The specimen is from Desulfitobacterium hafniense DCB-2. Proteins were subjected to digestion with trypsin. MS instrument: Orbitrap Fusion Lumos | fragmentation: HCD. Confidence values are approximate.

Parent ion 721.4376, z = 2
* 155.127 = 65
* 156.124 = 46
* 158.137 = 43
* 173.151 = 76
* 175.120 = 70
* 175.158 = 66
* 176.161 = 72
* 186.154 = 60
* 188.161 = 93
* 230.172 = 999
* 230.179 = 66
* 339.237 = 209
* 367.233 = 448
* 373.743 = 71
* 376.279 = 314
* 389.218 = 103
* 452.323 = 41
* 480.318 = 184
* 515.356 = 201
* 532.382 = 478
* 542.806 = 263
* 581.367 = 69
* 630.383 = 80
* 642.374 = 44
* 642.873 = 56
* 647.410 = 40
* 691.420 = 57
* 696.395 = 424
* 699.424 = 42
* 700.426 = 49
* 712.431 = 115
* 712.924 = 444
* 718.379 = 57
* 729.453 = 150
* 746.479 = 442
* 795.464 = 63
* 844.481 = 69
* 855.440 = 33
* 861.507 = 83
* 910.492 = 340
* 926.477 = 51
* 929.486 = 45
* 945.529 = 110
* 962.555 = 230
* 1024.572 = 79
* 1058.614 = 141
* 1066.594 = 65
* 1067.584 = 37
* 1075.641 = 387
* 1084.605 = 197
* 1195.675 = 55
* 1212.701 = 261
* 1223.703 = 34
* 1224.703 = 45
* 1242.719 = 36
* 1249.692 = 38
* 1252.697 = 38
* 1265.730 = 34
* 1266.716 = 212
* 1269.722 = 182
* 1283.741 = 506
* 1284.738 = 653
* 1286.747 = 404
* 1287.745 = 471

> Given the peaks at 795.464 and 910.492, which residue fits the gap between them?
The spacing of 115.028 matches aspartate (D), whose residue mass is 115.027.

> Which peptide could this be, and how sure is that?
- (tmt)-HLTDVDRK(tmt), 0.99

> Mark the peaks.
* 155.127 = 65 [?]
* 156.124 = 46 [?]
* 158.137 = 43 [?]
* 173.151 = 76 [?]
* 175.120 = 70 [?]
* 175.158 = 66 [?]
* 176.161 = 72 [?]
* 186.154 = 60 [?]
* 188.161 = 93 [?]
* 230.172 = 999 [whole tag]
* 230.179 = 66 [?]
* 339.237 = 209 [a1]
* 367.233 = 448 [b1]
* 373.743 = 71 [y4²⁺]
* 376.279 = 314 [y1]
* 389.218 = 103 [?]
* 452.323 = 41 [a2]
* 480.318 = 184 [b2]
* 515.356 = 201 [y2-NH3]
* 532.382 = 478 [y2]
* 542.806 = 263 [?]
* 581.367 = 69 [b3]
* 630.383 = 80 [y3-NH3]
* 642.374 = 44 [?]
* 642.873 = 56 [?]
* 647.410 = 40 [y3]
* 691.420 = 57 [?]
* 696.395 = 424 [b4]
* 699.424 = 42 [?]
* 700.426 = 49 [?]
* 712.431 = 115 [precursor-H2O²⁺]
* 712.924 = 444 [precursor-NH3²⁺]
* 718.379 = 57 [?]
* 729.453 = 150 [y4-NH3]
* 746.479 = 442 [y4]
* 795.464 = 63 [b5]
* 844.481 = 69 [y5-NH3]
* 855.440 = 33 [?]
* 861.507 = 83 [y5]
* 910.492 = 340 [b6]
* 926.477 = 51 [?]
* 929.486 = 45 [?]
* 945.529 = 110 [y6-NH3]
* 962.555 = 230 [y6]
* 1024.572 = 79 [?]
* 1058.614 = 141 [y7-NH3]
* 1066.594 = 65 [b7]
* 1067.584 = 37 [?]
* 1075.641 = 387 [y7]
* 1084.605 = 197 [?]
* 1195.675 = 55 [?]
* 1212.701 = 261 [?]
* 1223.703 = 34 [?]
* 1224.703 = 45 [?]
* 1242.719 = 36 [?]
* 1249.692 = 38 [?]
* 1252.697 = 38 [?]
* 1265.730 = 34 [?]
* 1266.716 = 212 [?]
* 1269.722 = 182 [?]
* 1283.741 = 506 [?]
* 1284.738 = 653 [?]
* 1286.747 = 404 [?]
* 1287.745 = 471 [?]

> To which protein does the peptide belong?
Redox-sensing transcriptional repressor Rex (rex, B8FVF9), residues 20 to 27.